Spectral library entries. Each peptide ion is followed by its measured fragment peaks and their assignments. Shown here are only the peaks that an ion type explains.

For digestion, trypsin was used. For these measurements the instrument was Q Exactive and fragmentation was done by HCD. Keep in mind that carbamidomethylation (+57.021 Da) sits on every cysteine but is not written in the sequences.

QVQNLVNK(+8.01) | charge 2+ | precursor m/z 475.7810
101.072 (34) (a1)
137.117 (100) (y1-H2O)
155.128 (31) (y1)
200.140 (36) (a2)
210.124 (10) (b2-H2O)
211.108 (12) (b2-NH3)
228.135 (15) (b2)
252.144 (11) (y2-NH3)
269.170 (43) (y2)
338.183 (6) (b3-H2O)
339.167 (13) (b3-NH3)
356.193 (9) (b3)
368.240 (12) (y3)
452.224 (10) (b4-H2O)
453.216 (7) (b4-NH3)
466.774 (17) (precursor-H2O 2+)
481.322 (9) (y4)
565.309 (16) (b5-H2O)
595.363 (10) (y5)
706.400 (11) (y6-NH3)
723.422 (8) (y6)
How sure: 99%

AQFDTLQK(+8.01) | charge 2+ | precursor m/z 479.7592
101.072 (21) (imm(Q))
120.081 (71) (imm(F))
137.117 (100) (y1-H2O)
155.128 (58) (y1)
183.077 (55) (b2-NH3)
200.103 (69) (b2)
265.174 (20) (y2-H2O)
266.159 (29) (y2-NH3)
283.187 (19) (y2)
364.152 (20) (int. FDT)
396.270 (9) (y3)
435.236 (10) (y7-H2O 2+)
497.318 (21) (y4)
612.344 (17) (y5)
759.411 (49) (y6)
How sure: 99%

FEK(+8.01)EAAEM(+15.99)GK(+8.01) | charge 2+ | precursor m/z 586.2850
102.056 (4) (imm(E))
120.081 (53) (imm(F))
137.117 (100) (y1-H2O)
155.127 (7) (y1)
212.148 (16) (y2)
249.124 (29) (a2)
277.118 (6) (b2)
295.187 (10) (y3-CH4SO)
359.185 (14) (y3)
416.231 (11) (y8-CH4SO 2+)
448.229 (17) (y8 2+)
488.230 (4) (y4)
503.744 (5) (y9-H2O 2+)
542.265 (6) (b4)
554.286 (24) (precursor-CH4SO 2+)
559.264 (11) (y5)
566.302 (12) (y6-CH4SO)
577.286 (4) (precursor-H2O 2+)
630.297 (15) (y6)
695.342 (21) (y7-CH4SO)
759.340 (19) (y7)
831.453 (12) (y8-CH4SO)
895.441 (12) (y8)
How sure: 99%

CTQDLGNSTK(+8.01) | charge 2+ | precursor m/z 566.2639
101.072 (23) (imm(Q))
133.044 (61) (a1)
137.116 (100) (y1-H2O)
155.127 (58) (y1)
234.092 (65) (a2)
262.085 (25) (b2)
343.209 (25) (y3)
514.267 (71) (y5)
627.355 (23) (y6)
742.375 (33) (y7)
853.402 (20) (y8-NH3)
870.426 (23) (y8)
How sure: 99%